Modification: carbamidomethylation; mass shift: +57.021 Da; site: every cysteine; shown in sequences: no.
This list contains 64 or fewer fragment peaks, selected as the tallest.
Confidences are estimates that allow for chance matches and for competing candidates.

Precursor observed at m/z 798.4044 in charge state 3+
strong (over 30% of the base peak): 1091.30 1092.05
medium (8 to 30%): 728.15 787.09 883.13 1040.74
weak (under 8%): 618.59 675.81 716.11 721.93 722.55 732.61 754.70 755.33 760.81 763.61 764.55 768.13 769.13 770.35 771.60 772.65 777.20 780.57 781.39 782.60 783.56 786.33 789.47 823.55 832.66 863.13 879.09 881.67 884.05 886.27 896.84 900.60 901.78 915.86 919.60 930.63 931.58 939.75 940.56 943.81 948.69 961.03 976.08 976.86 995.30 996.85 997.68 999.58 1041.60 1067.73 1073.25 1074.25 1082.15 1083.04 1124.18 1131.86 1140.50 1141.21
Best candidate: IVTSDLTEAIDNISHFEGYLR
Conf.: secure, 99%
Modified residues: none
Calculated monoisotopic mass: 2392.1911 Da
Intensity explained: 45%
Cleavages seen: 5 of 20
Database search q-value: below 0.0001
Neutral mass: 2392.191 Da
Order not fixed by the main ion series: I1-V2, S4-L6, T7-E8, I10-R21
Assigned peaks: {"b14-18^2+ or y19^3+": 728.15, "y12^2+": 732.61, "y13^2+": 768.13, "y15^2+": 883.13, "y18^2+": 1040.74, "y19^2+": 1091.30}

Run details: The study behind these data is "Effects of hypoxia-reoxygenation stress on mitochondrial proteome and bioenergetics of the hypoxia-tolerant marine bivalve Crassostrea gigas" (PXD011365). Biological source: Magallana gigas. Experimental condition: material: gill mitochondria; extract: phosphoprotein-enriched mitochondrial proteins. Enzymatic digestion was performed using trypsin. Fragmented by CID. Fragments were measured at unit resolution, so match them within 0.5 m/z.